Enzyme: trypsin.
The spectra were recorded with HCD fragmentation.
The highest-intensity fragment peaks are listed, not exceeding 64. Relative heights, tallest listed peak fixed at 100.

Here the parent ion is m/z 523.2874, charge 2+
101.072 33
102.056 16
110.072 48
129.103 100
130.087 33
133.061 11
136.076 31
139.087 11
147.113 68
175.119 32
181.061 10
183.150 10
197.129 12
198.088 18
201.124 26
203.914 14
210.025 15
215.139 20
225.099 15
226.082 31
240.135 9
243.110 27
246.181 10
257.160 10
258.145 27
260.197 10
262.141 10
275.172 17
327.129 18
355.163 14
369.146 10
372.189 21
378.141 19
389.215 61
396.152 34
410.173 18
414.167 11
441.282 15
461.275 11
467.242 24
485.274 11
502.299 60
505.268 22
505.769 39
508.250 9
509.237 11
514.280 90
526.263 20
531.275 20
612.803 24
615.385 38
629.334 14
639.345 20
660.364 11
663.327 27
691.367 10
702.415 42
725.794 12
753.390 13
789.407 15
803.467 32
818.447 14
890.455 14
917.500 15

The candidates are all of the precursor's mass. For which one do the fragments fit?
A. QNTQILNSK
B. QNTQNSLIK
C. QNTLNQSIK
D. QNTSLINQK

Best fit: D

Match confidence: 99%
Fragment ions: 147.113 = y1 +K, 275.172 = y2 +Q, 389.215 = y3 +N, 502.299 = y4 +I, 615.385 = y5 +L, 702.415 = y6 +S, 803.467 = y7 +T, 917.500 = y8 +N, 243.110 = b2 +QN, 129.103 = y1-H2O, 130.087 = y1-NH3, 257.160 = y2-H2O, 258.145 = y2-NH3, 372.189 = y3-NH3, 485.274 = y4-NH3, 225.099 = b2-H2O, 226.082 = b2-NH3, 327.129 = b3-NH3, 414.167 = b4-NH3, 526.263 = b5-H2O, 639.345 = b6-H2O, 753.390 = b7-H2O, 101.072 = a1, 514.280 = precursor-H2O++, 201.124 = internal SL